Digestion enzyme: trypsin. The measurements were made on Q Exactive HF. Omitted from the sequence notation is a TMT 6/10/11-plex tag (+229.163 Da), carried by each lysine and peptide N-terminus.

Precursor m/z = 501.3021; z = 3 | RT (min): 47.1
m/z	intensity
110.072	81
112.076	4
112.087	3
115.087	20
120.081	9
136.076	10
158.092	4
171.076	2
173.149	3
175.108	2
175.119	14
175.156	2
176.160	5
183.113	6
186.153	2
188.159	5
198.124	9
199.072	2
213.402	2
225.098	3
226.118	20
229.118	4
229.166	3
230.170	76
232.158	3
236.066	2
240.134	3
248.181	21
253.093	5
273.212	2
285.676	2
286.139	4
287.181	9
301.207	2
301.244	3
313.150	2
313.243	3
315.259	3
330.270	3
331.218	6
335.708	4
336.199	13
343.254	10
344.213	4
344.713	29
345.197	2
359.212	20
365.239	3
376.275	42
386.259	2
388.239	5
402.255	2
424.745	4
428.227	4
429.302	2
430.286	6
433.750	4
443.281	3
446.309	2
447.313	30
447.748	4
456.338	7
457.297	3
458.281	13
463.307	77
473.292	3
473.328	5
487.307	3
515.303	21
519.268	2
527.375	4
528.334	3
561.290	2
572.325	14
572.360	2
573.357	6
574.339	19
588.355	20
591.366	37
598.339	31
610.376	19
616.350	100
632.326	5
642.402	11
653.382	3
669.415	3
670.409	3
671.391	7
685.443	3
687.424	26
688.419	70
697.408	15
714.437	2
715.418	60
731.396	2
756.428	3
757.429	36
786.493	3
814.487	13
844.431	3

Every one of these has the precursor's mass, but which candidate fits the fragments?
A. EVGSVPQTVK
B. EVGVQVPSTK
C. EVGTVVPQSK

Answer: C, EVGTVVPQSK. Number of matched b and y ions: 5 for A, 6 for B and 12 for C.

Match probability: 99%
Peak annotations: 198.124 (internal PQ-CO); 226.118 (internal PQ); 230.170 (intact tag); 232.158 (y2++); 287.181 (y3-H2O++); 313.150 (internal PQS); 331.218 (a1); 335.708 (y4-H2O++); 336.199 (y4-NH3++); 344.713 (y4++); 359.212 (b1); 376.275 (y1); 430.286 (a2); 458.281 (b2); 463.307 (y2); 487.307 (a3); 515.303 (b3); 573.357 (y3-H2O); 574.339 (y3-NH3); 588.355 (a4); 591.366 (y3); 598.339 (b4-H2O); 616.350 (b4); 670.409 (y4-H2O); 671.391 (y4-NH3); 687.424 (a5); 688.419 (y4); 697.408 (b5-H2O); 715.418 (b5); 786.493 (a6); 814.487 (b6)
Probable second peptide in the scan: LIADDHYAK (3+), giving 447.313 (y2); 456.338 (b2); 527.375 (b3); 610.376 (y3); 642.402 (b4); 757.429 (b5)